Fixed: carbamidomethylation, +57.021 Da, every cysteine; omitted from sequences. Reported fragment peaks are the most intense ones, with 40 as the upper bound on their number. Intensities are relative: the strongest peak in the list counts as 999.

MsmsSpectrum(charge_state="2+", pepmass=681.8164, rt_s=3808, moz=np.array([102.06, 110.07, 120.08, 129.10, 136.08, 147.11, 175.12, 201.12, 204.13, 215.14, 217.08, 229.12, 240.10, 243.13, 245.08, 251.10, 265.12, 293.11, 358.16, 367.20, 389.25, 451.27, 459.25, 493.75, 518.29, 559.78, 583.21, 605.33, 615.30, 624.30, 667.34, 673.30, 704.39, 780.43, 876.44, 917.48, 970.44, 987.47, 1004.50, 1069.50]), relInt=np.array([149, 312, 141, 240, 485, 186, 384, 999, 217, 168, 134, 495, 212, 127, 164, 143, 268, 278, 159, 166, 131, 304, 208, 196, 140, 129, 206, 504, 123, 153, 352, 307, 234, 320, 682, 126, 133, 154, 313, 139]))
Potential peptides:
1. DLEQGDVSETIR picked at isotope +1 (confidence 85%)
Molecular formula: C55H92N16O24; Source protein: DNA ligase 3 (LIG3, P49916); Species: Homo sapiens
Ions assigned:
175.12,y1
389.25,y3
518.29,y4
605.33,y5
704.39,y6
876.44,y8
1004.50,y9
229.12,b2
358.16,b3
987.47,y9-NH3
493.75,y9-H2O^2
615.30,y11-NH3^2
201.12,a2
215.14,TI internal
217.08,SE internal
243.13,LE internal
102.06,E immonium

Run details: Biological source: Homo sapiens. Sample conditions: material: peripheral blood mononuclear cell nuclear extract; treatment: none (nuclear proteome); extract: nuclear extract, FASP digest; method: label-free, SAX fractionation; fraction: SAX pH 5. Proteolysis was carried out with trypsin. Fragmentation used: HCD.